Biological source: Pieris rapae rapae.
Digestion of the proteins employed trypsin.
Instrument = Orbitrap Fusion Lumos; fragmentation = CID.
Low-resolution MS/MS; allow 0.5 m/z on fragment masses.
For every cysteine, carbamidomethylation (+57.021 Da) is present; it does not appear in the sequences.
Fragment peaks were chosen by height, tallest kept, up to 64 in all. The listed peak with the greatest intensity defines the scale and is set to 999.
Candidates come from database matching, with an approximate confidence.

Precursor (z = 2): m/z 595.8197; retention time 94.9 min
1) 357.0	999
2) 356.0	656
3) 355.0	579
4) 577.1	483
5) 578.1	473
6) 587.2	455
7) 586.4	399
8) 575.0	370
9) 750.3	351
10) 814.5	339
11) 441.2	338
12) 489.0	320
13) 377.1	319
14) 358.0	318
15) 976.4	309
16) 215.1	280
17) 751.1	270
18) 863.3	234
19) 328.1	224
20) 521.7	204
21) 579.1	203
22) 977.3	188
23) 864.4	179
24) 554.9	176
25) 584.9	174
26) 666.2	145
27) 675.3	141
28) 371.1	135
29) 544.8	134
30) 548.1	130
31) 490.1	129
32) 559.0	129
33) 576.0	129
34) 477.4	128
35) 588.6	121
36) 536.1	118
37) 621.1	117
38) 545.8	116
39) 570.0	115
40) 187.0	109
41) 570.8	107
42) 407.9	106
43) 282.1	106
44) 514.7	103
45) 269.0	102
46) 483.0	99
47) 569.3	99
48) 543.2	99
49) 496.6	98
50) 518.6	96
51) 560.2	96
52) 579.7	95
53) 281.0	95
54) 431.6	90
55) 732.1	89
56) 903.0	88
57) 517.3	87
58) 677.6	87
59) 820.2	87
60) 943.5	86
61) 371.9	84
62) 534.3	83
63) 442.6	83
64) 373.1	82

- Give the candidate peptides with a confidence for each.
  DVLLEMLETK
How sure: 0.99

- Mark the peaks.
  a2 at 187.0, b2 at 215.1, b3 at 328.1, y3 at 377.1, b4 at 441.2, y8^2 at 489.0, precursor-H2O^2 at 587.2, y6 at 750.3, b7 at 814.5, y7 at 863.3, b8 at 943.5, y8 at 976.4, y8+i at 977.3

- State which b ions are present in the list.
  b2, b3, b4, b7 and b8.

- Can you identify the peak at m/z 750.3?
  You are looking at y6 at m/z 750.3, which corresponds to the last 6 residues (EMLETK), charge 1+.